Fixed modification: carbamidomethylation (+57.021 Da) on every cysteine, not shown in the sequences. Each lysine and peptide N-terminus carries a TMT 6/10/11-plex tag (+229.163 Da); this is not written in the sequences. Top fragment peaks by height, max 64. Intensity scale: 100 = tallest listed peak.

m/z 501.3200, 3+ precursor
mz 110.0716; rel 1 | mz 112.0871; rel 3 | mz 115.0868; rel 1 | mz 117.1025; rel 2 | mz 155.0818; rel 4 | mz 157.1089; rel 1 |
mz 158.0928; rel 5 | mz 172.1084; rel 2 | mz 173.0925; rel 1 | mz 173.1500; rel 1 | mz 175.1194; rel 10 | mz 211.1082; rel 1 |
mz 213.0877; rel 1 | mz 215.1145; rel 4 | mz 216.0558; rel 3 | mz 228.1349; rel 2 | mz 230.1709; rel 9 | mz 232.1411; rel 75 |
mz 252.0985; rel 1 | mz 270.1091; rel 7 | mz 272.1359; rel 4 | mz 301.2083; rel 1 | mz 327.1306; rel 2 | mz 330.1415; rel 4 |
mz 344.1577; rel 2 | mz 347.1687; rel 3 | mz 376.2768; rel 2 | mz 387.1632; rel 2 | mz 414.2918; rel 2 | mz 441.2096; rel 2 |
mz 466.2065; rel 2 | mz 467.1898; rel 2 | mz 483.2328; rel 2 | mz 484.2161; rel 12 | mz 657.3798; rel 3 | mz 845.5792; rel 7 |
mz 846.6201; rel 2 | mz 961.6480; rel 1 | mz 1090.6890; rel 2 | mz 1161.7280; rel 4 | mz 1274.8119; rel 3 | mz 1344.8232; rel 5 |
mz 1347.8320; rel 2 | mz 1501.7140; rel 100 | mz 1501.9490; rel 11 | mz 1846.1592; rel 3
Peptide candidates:
1) AIQDVTIKR (confidence 45%)
2) ALENLKTVR (confidence 40%)
The fragments do not clearly separate these candidates.
Peak annotations (top candidate):
mz 110.0716; rel 1; assignment n/a | mz 112.0871; rel 3; assignment imm(R-NH3) | mz 115.0868; rel 1; assignment n/a | mz 117.1025; rel 2; assignment n/a | mz 155.0818; rel 4; assignment n/a | mz 157.1089; rel 1; assignment y1-H2O |
mz 158.0928; rel 5; assignment y1-NH3 | mz 172.1084; rel 2; assignment n/a | mz 173.0925; rel 1; assignment n/a | mz 173.1500; rel 1; assignment n/a | mz 175.1194; rel 10; assignment y1 | mz 211.1082; rel 1; assignment n/a |
mz 213.0877; rel 1; assignment n/a | mz 215.1145; rel 4; assignment n/a | mz 216.0558; rel 3; assignment n/a | mz 228.1349; rel 2; assignment n/a | mz 230.1709; rel 9; assignment cleaved tag | mz 232.1411; rel 75; assignment n/a |
mz 252.0985; rel 1; assignment n/a | mz 270.1091; rel 7; assignment n/a | mz 272.1359; rel 4; assignment n/a | mz 301.2083; rel 1; assignment b1 | mz 327.1306; rel 2; assignment n/a | mz 330.1415; rel 4; assignment n/a |
mz 344.1577; rel 2; assignment n/a | mz 347.1687; rel 3; assignment n/a | mz 376.2768; rel 2; assignment n/a | mz 387.1632; rel 2; assignment n/a | mz 414.2918; rel 2; assignment b2 | mz 441.2096; rel 2; assignment n/a |
mz 466.2065; rel 2; assignment n/a | mz 467.1898; rel 2; assignment n/a | mz 483.2328; rel 2; assignment n/a | mz 484.2161; rel 12; assignment n/a | mz 657.3798; rel 3; assignment b4 | mz 845.5792; rel 7; assignment y5 |
mz 846.6201; rel 2; assignment n/a | mz 961.6480; rel 1; assignment n/a | mz 1090.6890; rel 2; assignment n/a | mz 1161.7280; rel 4; assignment n/a | mz 1274.8119; rel 3; assignment n/a | mz 1344.8232; rel 5; assignment n/a |
mz 1347.8320; rel 2; assignment n/a | mz 1501.7140; rel 100; assignment n/a | mz 1501.9490; rel 11; assignment precursor | mz 1846.1592; rel 3; assignment n/a

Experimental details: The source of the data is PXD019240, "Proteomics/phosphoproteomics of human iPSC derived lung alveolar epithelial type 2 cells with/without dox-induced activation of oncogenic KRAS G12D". The sample material stems from Homo sapiens. Sample details: strain: iPSC line with NKX2-1 GFP and SFTPC tdTomato reporters; material: iPSC-derived alveolar epithelial type 2 cells; genotype: doxycycline-inducible KRAS G12D in AAVS1; extract: whole proteome; tmt mix: doxycycline vs vehicle. Digestion of the proteins employed trypsin. Run on Q Exactive HF-X. Fragment peaks have been charge-reduced to 1+ wherever their charge could be determined.